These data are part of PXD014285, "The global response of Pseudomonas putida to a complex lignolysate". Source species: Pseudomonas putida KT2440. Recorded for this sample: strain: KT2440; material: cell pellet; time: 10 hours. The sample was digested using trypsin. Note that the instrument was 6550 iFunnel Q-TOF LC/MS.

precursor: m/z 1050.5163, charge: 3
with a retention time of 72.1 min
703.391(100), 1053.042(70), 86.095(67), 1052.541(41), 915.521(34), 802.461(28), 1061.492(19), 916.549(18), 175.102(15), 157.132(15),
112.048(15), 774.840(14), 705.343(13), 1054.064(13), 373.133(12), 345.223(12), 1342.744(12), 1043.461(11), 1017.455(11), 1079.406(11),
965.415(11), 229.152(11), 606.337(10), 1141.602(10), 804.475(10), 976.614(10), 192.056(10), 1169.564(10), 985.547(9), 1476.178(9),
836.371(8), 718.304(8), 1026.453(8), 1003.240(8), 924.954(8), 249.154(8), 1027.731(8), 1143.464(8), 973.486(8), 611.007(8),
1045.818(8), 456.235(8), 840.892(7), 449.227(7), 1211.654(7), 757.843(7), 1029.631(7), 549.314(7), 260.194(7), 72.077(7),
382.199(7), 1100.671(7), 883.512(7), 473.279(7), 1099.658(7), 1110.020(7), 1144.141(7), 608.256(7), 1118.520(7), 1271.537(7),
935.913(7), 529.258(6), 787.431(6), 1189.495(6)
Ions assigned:
y3 +GLR: 345.223
y5 +GF: 549.314
y6 +G: 606.337
y7 +P: 703.391
y8 +V: 802.461
y11 +AIL: 1099.658
y14 +GAD: 1342.744
b5: 608.256
b7 +DI: 836.371
b8 +E: 965.415
b10-H2O: 1189.495
int. EGAD: 373.133
imm L/I: 86.095
y11 13C: 1100.671
Suggested sequence: YIDSEDIENQGTSLLEGADAILVPGGFGLR, strong, 90%
PTMs: none | Formula: C138H217N35O49 | Theoretical neutral mass: 3148.5564 Da | Precursor error: -9.3 ppm | Explained intensity: 34%